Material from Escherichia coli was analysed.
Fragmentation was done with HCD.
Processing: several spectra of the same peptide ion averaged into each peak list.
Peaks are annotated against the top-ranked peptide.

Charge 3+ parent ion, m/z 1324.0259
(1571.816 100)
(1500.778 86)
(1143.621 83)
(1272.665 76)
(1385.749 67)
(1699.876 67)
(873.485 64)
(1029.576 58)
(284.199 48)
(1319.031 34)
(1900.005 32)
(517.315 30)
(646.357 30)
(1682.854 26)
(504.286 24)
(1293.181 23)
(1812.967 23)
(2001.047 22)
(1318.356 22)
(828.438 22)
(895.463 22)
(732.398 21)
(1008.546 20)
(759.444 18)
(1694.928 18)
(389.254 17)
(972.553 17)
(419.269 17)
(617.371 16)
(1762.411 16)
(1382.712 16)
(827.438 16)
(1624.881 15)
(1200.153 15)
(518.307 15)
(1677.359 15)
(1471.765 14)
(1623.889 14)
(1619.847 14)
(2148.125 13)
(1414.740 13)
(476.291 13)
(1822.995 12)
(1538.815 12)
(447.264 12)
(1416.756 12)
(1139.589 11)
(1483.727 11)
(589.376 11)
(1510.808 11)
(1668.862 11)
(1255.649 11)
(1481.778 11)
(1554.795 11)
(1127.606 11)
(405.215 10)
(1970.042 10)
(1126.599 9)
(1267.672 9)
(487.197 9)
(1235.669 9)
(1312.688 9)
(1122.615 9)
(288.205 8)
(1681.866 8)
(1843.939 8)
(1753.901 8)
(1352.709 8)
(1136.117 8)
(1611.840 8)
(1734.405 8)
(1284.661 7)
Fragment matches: [(288.205, "y2"), (389.254, "y3"), (517.315, "y4"), (646.357, "y5"), (759.444, "y6"), (873.485, "y7"), (972.553, "y8"), (1029.576, "y9"), (1143.621, "y10"), (1272.665, "y11"), (1385.749, "y12"), (1500.778, "y13"), (1571.816, "y14"), (1699.876, "y15"), (1812.967, "y16"), (1900.005, "y17"), (2001.047, "y18"), (2148.125, "y19"), (1481.778, "y26^2+"), (1619.847, "y28^2+"), (1677.359, "y29^2+"), (1762.411, "y31^2+"), (1843.939, "y32^2+"), (284.199, "b3"), (447.264, "b4"), (504.286, "b5"), (617.371, "b6"), (732.398, "b7"), (895.463, "b8"), (1008.546, "b9"), (1139.589, "b10"), (1382.712, "b12"), (1510.808, "b13"), (1623.889, "b14"), (1694.928, "b15"), (1822.995, "b16"), (1136.117, "b20^2+"), (1200.153, "b21^2+"), (1235.669, "b22^2+"), (1293.181, "b23^2+"), (1126.599, "y10-NH3"), (1255.649, "y11-NH3"), (1554.795, "y14-NH3"), (1681.866, "y15-H2O"), (1682.854, "y15-NH3"), (1668.862, "y29-NH3^2+"), (1753.901, "y31-NH3^2+"), (1127.606, "b20-NH3^2+"), (1284.661, "b23-NH3^2+"), (419.269, "a4"), (476.291, "a5"), (589.376, "a6"), (1318.356, "precursor-NH3^3+"), (405.215, "internal-ALYG"), (1624.881, "b14 13C")]
Assignment: VALYGIDYLMKDKLAQFTSLQADLENGVNLEQTIR
Confidence in the match: very strong, 99%
Modifications: none; Calculated monoisotopic mass: 3969.0558 Da; Matched intensity: 86%; Protein: Formate acetyltransferase 1 (pflB, P09373); Taxon: Escherichia coli; Order not shown by the fragments: V1-L3, K11-D12, I34-R35